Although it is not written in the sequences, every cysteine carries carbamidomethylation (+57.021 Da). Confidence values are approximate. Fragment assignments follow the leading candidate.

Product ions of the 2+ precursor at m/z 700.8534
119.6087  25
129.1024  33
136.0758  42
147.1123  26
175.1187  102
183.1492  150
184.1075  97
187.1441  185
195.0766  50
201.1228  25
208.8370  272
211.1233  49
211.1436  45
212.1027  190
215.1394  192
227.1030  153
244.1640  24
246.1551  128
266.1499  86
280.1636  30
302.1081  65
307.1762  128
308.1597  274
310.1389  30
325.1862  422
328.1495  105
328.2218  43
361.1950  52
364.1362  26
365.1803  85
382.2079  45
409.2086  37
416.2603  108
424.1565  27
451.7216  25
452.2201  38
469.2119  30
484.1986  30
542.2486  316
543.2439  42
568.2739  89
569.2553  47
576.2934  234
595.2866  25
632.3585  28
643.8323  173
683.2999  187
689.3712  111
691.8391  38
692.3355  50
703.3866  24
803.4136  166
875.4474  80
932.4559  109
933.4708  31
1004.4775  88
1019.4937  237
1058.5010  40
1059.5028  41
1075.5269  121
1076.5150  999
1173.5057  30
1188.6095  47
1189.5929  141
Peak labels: y1 = 175.1187 | y2 = 246.1551 | y4 = 416.2603 | y5 = 576.2934 | y6 = 689.3712 | y7 = 803.4136 | y8 = 932.4559 | y9 = 1019.4937 | y10 = 1076.5150 | y11 = 1189.5929 | y12++ = 643.8323 | b2 = 212.1027 | b3 = 325.1862 | b4 = 382.2079 | y10-H2O = 1058.5010 | b2-NH3 = 195.0766 | b3-H2O = 307.1762 | b3-NH3 = 308.1597 | b4-NH3 = 365.1803 | a2 = 184.1075 | precursor-H2O++ = 691.8391 | precursor-NH3++ = 692.3355 | int. PI-CO = 183.1492 | int. PI = 211.1436 | y10-H2O M+1 = 1059.5028
Match: NPIGSENICGLAR [99%]
Modifications: only the fixed ones
Intensity explained: 60%
Backbone bonds with an ion: 11 of 12
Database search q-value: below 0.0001
Neutral mass: 1399.692 Da
Residues whose order the peaks leave open: G10-L11

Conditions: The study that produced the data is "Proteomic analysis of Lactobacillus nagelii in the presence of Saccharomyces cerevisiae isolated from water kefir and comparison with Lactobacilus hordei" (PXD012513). Sample details: organism: Liquorilactobacillus hordei; strain: TMW 1.1822; material: whole culture cells; treatment: none (single culture); time: 10 hour; medium: water kefir medium. Proteolysis was carried out with trypsin. MS instrument: Q Exactive HF | fragmentation: HCD.